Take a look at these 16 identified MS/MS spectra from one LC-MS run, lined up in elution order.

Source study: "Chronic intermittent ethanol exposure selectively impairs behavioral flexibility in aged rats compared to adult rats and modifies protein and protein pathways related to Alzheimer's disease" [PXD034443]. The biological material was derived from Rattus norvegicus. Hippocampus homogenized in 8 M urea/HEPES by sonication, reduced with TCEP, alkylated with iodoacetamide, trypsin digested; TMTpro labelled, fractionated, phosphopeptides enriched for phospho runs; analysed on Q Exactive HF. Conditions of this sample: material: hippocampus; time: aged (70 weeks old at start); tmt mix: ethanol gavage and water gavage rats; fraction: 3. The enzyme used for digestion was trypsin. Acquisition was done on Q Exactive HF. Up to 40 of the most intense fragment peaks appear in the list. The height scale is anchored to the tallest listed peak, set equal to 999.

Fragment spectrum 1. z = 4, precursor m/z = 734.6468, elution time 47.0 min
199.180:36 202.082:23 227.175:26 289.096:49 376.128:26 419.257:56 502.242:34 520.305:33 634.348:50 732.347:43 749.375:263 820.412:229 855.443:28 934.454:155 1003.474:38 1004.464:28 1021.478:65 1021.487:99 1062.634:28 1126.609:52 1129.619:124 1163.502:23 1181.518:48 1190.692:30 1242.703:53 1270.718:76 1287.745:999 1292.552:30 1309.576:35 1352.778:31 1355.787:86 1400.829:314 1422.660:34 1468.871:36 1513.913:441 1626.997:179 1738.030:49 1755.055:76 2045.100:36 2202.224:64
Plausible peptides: {"[TMTpro]-NTNDANSC[Carbamidomethyl]QIIIPQNQVNRK[TMTpro]": "99%"}
Fragment matches: 1287.745 is y8, 1513.913 is y10, 1400.829 is y9, 749.375 is b4, 820.412 is b5, 1626.997 is y11, 934.454 is b6, 1021.487 is b7, 1755.055 is y12, 1270.718 is y8-NH3, 419.257 is b1, 634.348 is b3, 1738.030 is y12-NH3, 289.096 is int(C[Carbamidomethyl]Q), 1181.518 is b8, 732.347 is b4-NH3, 1003.474 is b7-H2O, 199.180 is int(II-CO), 1309.576 is b9, 1422.660 is b10, 520.305 is b2, 1292.552 is b9-NH3, 1190.692 is y7, 1004.464 is b7-NH3, 1062.634 is y6, 227.175 is int(II), 376.128 is int(SC[Carbamidomethyl]Q), 1163.502 is b8-H2O, 202.082 is int(NS)

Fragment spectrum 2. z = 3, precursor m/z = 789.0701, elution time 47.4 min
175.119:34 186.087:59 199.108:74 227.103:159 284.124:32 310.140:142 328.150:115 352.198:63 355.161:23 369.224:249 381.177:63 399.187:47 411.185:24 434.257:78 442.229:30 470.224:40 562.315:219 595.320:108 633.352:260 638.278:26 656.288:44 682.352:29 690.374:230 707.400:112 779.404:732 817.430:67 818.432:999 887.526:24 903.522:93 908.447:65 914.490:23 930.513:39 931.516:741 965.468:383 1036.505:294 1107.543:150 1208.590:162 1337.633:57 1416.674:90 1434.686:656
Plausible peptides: {"[TMTpro]-EQAGQIPETAAGEPSPEPPR": "99%"}
Fragment matches: 818.432 is b5, 931.516 is b6, 779.404 is y7, 1434.686 is y14, 965.468 is y9, 1036.505 is y10, 633.352 is b3, 369.224 is y3, 690.374 is b4, 562.315 is b2, 1208.590 is y12, 227.103 is int(PE), 1107.543 is y11, 310.140 is int(PET-H2O), 328.150 is int(PET), 595.320 is y5, 903.522 is a6, 1416.674 is y14-H2O, 434.257 is b1, 199.108 is int(PE-CO), 908.447 is y8, 352.198 is y3-NH3, 186.087 is int(GQ), 1337.633 is y13, 399.187 is int(PETA), 470.224 is int(PETAA), 175.119 is y1, 284.124 is int(GEP), 682.352 is y6, 411.185 is int(EPSP), 355.161 is int(AGEP), 914.490 is b6-NH3

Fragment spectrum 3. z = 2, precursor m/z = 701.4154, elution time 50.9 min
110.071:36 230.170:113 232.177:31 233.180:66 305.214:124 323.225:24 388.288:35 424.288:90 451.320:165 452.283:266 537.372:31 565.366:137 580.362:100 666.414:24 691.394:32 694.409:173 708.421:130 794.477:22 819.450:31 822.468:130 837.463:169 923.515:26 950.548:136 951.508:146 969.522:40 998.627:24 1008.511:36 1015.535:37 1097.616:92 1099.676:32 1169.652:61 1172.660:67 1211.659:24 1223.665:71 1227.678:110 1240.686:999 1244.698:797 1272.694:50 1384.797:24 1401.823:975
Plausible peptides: {"[TMTpro]-FLEEAGK[TMTpro]": "85%"}
Fragment matches: 1401.823 is precursor, 452.283 is b1, 694.409 is b3, 837.463 is y5, 451.320 is y1, 951.508 is b6, 565.366 is b2, 950.548 is y6, 708.421 is y4, 305.214 is tag ion, 424.288 is a1, 691.394 is y4-NH3, 537.372 is a2, 819.450 is y5-H2O, 923.515 is a6, 666.414 is a3

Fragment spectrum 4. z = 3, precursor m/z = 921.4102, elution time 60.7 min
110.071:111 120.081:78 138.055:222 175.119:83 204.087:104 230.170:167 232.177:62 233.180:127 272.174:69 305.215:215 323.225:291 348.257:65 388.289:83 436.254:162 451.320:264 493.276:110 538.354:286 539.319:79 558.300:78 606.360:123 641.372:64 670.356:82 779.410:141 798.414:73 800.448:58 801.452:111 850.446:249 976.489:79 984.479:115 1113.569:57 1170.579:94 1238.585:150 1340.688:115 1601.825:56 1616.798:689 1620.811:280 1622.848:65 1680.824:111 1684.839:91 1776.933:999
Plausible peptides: {"[TMTpro]-AYMQGEVEFEDGENGEDGAASPR": "90%"}
Fragment matches: 305.215 is tag ion, 984.479 is b6, 175.119 is y1, 670.356 is b3, 539.319 is b2, 120.081 is imm. F, 558.300 is y6, 798.414 is b4, 272.174 is y2, 348.257 is a1

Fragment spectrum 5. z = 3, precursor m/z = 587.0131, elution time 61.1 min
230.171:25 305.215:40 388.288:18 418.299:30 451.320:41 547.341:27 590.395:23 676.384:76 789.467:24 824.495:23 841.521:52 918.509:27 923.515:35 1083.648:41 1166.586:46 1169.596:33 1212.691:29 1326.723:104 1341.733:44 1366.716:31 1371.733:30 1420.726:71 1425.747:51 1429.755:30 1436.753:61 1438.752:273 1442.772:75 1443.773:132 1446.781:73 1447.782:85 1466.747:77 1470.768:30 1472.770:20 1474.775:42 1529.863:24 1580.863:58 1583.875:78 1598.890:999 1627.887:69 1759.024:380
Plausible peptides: {"[TMTpro]-LEEIESFRK[TMTpro]": "90%"}
Fragment matches: 1759.024 is precursor, 676.384 is b3, 841.521 is y4, 1341.733 is y8, 451.320 is y1, 1083.648 is y6, 305.215 is tag ion, 418.299 is b1, 1212.691 is y7, 918.509 is b5, 547.341 is b2, 789.467 is b4, 824.495 is y4-NH3, 590.395 is y2-NH3

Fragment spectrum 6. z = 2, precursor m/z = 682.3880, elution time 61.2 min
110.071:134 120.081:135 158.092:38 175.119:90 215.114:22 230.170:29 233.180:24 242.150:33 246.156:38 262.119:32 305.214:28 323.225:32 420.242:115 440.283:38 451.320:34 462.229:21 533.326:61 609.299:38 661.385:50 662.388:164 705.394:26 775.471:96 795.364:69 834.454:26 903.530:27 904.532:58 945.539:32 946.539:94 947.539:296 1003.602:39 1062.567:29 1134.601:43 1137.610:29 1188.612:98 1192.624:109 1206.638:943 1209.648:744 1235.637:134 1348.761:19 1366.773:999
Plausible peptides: {"[TMTpro]-DIQIQVMGR": "90%"}
Fragment matches: 420.242 is b1, 175.119 is y1, 533.326 is b2, 661.385 is b3, 158.092 is y1-NH3, 305.214 is tag ion, 215.114 is y2-NH3

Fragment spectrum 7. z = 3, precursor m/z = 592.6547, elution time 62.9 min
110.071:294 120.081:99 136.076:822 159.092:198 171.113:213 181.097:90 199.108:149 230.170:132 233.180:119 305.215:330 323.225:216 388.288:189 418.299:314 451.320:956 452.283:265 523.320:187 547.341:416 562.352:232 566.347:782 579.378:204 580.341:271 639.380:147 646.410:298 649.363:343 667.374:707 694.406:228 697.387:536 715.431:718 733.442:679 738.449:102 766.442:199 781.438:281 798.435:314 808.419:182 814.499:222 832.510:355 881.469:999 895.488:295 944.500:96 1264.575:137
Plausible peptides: {"[TMTpro]-FAGSVDPTMDK[TMTpro]": "99%"}
Fragment matches: 881.469 is b6, 451.320 is y1, 566.347 is y2, 667.374 is b4, 697.387 is y3, 649.363 is b4-H2O, 305.215 is tag ion, 798.435 is y4, 895.488 is y5, 580.341 is b3, 452.283 is b1, 171.113 is int(PT-CO), 766.442 is b5, 523.320 is b2, 199.108 is int(PT), 639.380 is a4, 738.449 is a5, 120.081 is imm. F, 181.097 is int(PT-H2O)

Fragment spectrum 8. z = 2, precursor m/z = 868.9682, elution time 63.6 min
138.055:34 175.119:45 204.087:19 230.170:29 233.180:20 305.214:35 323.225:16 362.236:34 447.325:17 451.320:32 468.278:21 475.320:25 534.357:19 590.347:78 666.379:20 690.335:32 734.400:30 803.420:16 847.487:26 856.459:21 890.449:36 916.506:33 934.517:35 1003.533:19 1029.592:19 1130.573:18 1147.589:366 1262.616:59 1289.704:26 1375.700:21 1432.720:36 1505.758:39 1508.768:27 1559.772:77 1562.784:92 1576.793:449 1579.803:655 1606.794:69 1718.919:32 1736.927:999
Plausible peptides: {"[TMTpro]-GIDGSLSIGQGMAAR": "99%"}
Fragment matches: 1736.927 is precursor, 1147.589 is y12, 590.347 is b3, 1262.616 is y13, 175.119 is y1, 890.449 is y9, 934.517 is b7, 305.214 is tag ion, 362.236 is b1, 916.506 is b7-H2O, 690.335 is y7, 734.400 is b5, 847.487 is b6, 1289.704 is b11, 475.320 is b2, 1375.700 is y14, 1003.533 is y10, 1029.592 is b8-H2O, 447.325 is a2, 803.420 is y8

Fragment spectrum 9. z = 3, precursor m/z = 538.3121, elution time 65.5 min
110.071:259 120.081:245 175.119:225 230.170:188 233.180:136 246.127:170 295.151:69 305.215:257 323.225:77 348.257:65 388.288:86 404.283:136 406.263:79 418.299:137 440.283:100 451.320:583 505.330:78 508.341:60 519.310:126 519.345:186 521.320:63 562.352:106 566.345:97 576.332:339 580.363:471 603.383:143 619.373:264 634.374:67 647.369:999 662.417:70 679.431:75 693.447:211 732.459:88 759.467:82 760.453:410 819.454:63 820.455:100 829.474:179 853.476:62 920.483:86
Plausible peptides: {"[TMTpro]-VDGALC[Carbamidomethyl]LEK[TMTpro]": "99%"}
Fragment matches: 647.369 is b4, 451.320 is y1, 580.363 is y2, 760.453 is b5, 576.332 is b3, 619.373 is a4, 305.215 is tag ion, 693.447 is y3, 404.283 is b1, 519.310 is b2, 562.352 is y2-H2O, 732.459 is a5, 920.483 is b6, 853.476 is y4

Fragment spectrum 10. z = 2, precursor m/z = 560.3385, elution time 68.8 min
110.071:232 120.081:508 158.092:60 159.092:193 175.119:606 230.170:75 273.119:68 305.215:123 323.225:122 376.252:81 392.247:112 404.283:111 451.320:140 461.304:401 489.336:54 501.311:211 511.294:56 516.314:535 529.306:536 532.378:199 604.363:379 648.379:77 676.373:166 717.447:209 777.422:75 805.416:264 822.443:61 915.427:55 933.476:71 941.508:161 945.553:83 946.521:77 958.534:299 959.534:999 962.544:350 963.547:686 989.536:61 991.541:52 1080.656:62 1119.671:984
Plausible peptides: {"[TMTpro]-ALDLLDR": "85%", "[TMTpro]-AIDILDR": "10%"}
Fragment matches for the first candidate: 1119.671 is precursor, 175.119 is y1, 516.314 is y4, 604.363 is b3, 717.447 is b4, 305.215 is tag ion, 945.553 is b6, 376.252 is b1, 273.119 is y2-NH3, 158.092 is y1-NH3, 489.336 is b2

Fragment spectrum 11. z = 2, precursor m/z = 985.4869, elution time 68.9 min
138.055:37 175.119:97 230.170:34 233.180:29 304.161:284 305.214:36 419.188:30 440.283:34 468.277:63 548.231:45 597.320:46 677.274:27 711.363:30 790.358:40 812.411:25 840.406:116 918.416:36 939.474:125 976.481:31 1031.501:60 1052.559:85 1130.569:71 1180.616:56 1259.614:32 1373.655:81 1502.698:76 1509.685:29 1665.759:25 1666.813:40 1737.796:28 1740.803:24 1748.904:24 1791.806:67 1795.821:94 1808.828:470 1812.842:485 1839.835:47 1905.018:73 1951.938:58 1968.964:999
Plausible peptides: {"[TMTpro]-YENEVLQLEEDER": "99%"}
Fragment matches: 304.161 is y2, 939.474 is b5, 840.406 is b4, 175.119 is y1, 1052.559 is b6, 1373.655 is y11, 1502.698 is y12, 1130.569 is y9, 468.277 is b1, 1031.501 is y8, 1180.616 is b7, 597.320 is b2, 548.231 is y4, 1666.813 is b11, 790.358 is y6, 918.416 is y7, 305.214 is tag ion, 440.283 is a1, 1259.614 is y10, 976.481 is precursor-H2O++, 711.363 is b3, 419.188 is y3, 677.274 is y5, 812.411 is a4

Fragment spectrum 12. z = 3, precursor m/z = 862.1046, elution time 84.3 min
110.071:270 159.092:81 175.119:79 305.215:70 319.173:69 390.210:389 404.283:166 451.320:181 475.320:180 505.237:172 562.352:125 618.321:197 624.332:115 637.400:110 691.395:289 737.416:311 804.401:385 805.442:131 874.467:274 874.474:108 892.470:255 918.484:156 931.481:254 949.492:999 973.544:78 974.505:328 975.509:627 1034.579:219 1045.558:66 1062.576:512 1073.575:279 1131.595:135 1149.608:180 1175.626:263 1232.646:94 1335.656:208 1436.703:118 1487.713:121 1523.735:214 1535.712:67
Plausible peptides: {"[TMTpro]-VASENSGISTC[Carbamidomethyl]TVGLWIDAGSR": "99%"}
Fragment matches: 949.492 is b7, 1062.576 is b8, 390.210 is y4, 804.401 is y7, 974.505 is y9, 691.395 is b4, 1073.575 is y10, 874.467 is b6-H2O, 892.470 is b6, 931.481 is b7-H2O, 1034.579 is a8, 618.321 is y6, 475.320 is b2, 1149.608 is b9, 505.237 is y5, 404.283 is b1, 1131.595 is b9-H2O, 805.442 is b5, 562.352 is b3, 1232.646 is b10-H2O, 159.092 is imm. W, 175.119 is y1, 305.215 is tag ion, 319.173 is y3, 1045.558 is b8-NH3

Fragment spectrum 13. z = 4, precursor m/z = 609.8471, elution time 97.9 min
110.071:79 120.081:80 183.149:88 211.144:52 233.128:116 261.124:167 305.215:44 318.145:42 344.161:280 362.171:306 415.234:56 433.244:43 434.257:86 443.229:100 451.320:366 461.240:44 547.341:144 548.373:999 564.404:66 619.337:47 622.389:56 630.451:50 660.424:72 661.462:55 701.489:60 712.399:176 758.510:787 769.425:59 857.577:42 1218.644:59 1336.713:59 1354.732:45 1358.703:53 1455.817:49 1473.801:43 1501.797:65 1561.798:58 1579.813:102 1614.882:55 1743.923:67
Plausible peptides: {"[TMTpro]-ELINNELSHFLEEIK[TMTpro]": "99%"}
Fragment matches: 451.320 is y1, 547.341 is b2, 434.257 is b1, 120.081 is imm. F, 110.071 is imm. H, 660.424 is b3, 1743.923 is b12, 564.404 is y2, 1501.797 is b10, 1336.713 is b9-H2O, 1614.882 is b11, 1354.732 is b9, 305.215 is tag ion, 1473.801 is a10

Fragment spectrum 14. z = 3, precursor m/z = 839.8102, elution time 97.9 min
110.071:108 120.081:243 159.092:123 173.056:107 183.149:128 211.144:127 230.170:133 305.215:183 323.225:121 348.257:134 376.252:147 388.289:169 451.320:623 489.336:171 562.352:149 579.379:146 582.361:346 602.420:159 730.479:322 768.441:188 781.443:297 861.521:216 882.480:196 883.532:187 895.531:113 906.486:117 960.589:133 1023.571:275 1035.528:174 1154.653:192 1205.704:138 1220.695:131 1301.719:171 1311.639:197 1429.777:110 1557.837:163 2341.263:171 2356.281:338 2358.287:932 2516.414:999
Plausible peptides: {"[TMTpro]-ALLQMVQQFGVDFEK[TMTpro]R": "99%"}
Fragment matches: 730.479 is b4, 120.081 is imm. F, 861.521 is b5, 1154.653 is y7, 883.532 is y4, 305.215 is tag ion, 1301.719 is y8, 489.336 is b2, 1557.837 is y10, 602.420 is b3, 376.252 is b1, 348.257 is a1, 960.589 is b6, 1429.777 is y9

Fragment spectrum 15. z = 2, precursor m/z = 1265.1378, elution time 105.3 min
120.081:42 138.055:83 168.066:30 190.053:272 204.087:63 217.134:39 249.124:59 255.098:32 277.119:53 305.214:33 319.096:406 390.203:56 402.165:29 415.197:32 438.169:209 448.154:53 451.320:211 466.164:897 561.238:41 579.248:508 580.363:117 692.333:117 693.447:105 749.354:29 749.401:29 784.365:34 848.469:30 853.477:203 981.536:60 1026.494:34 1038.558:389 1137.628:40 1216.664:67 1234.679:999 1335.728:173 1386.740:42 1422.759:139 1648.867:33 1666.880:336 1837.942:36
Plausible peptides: {"[Acetyl]-M[Oxidation]EFLLGNPFSTPVGQC[Carbamidomethyl]LEK[TMTpro]": "99%"}
Fragment matches: 1234.679 is y8, 466.164 is b3, 579.248 is b4, 319.096 is b2, 1038.558 is y6, 1666.880 is y12, 190.053 is b1, 451.320 is y1, 438.169 is a3, 853.477 is y4, 1335.728 is y9, 1422.759 is y10, 692.333 is b5, 580.363 is y2, 693.447 is y3, 1216.664 is y8-H2O, 981.536 is y5, 249.124 is int(EF-CO), 390.203 is int(EFL), 277.119 is int(EF), 448.154 is b3-H2O, 120.081 is imm. F, 561.238 is b4-H2O, 1137.628 is y7, 1837.942 is y14, 1648.867 is y12-H2O, 305.214 is tag ion, 255.098 is b2-CH4SO, 749.354 is b6, 402.165 is b3-CH4SO

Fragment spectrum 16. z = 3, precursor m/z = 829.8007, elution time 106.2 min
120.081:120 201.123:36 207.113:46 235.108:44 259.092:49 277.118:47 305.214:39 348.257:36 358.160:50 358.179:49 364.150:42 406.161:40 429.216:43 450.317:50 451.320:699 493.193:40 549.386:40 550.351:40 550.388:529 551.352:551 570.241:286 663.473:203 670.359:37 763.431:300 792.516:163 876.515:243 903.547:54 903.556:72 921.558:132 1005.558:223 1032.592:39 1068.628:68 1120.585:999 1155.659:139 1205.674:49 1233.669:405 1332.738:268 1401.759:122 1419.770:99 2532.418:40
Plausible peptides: {"[TMTpro]-FVPDLEDIVSFEELVK[TMTpro]": "99%"}
Fragment matches: 1120.585 is b7, 451.320 is y1, 551.352 is b2, 550.388 is y2, 1233.669 is b8, 763.431 is b4, 570.241 is int(PDLED), 1332.738 is b9, 876.515 is b5, 1005.558 is b6, 663.473 is y3, 792.516 is y4, 1155.659 is y7, 921.558 is y5, 1401.759 is b10-H2O, 120.081 is imm. F, 1419.770 is b10, 1068.628 is y6, 903.547 is y5-H2O, 358.160 is int(DLE), 1205.674 is a8, 259.092 is int(EE), 277.118 is int(FE), 207.113 is int(SF-CO), 235.108 is int(SF), 364.150 is int(SFE), 406.161 is int(FEE), 493.193 is int(SFEE), 305.214 is tag ion